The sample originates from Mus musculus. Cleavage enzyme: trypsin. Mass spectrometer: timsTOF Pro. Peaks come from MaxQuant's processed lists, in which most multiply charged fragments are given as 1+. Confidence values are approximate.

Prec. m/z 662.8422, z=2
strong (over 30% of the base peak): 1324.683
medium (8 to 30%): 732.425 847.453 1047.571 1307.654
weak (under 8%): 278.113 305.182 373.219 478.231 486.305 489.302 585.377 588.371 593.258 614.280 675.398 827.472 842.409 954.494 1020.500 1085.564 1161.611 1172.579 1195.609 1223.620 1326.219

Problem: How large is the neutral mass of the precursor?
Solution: Using (m/z − 1.00728) × 2, the mass is 1323.670 Da.

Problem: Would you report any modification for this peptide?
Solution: The answer is yes: lactylation on K3.

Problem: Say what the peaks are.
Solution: [(305.182, "y3+"), (489.302, "y5+"), (588.371, "y6+"), (675.398, "y7+"), (732.425, "y8+"), (847.453, "y9+"), (1047.571, "y10+"), (1161.611, "y11+"), (278.113, "b2+"), (478.231, "b3+"), (593.258, "b4+"), (1020.500, "b9+"), (1324.683, "prec+")]

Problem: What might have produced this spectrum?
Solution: YNK(lac)DGSVAIASK
Confidence in the match: 0.90

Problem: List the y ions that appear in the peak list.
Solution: y3, y5, y6, y7, y8, y9, y10 and y11.